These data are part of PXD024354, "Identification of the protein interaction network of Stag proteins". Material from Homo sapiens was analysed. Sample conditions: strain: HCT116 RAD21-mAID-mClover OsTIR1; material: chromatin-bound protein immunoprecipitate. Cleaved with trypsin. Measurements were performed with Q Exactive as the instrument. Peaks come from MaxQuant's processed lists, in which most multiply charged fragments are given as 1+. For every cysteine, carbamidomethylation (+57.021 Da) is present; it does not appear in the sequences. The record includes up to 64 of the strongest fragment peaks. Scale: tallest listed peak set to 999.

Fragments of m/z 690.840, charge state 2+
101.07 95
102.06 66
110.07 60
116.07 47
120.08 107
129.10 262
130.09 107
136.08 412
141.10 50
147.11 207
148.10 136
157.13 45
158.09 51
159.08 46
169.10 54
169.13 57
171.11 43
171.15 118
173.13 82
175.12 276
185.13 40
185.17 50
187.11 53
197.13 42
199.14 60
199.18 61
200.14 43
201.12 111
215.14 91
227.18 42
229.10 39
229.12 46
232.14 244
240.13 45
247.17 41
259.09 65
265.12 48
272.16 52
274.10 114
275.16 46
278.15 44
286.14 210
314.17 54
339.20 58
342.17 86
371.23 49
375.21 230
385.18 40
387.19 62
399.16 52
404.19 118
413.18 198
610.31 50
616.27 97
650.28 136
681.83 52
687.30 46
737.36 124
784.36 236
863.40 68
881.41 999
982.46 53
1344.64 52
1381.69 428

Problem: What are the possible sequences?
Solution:
#1 GDLLTPPAPDGDGR | 99%

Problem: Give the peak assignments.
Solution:
ion	m/z
y9	881.41
y1	175.12
y2	232.14
y8	784.36
b3	286.14
y4	404.19
y6	616.27
y9-H2O	863.40
y10	982.46
parent-H2O^2	681.83
y1-NH3	158.09
y7	687.30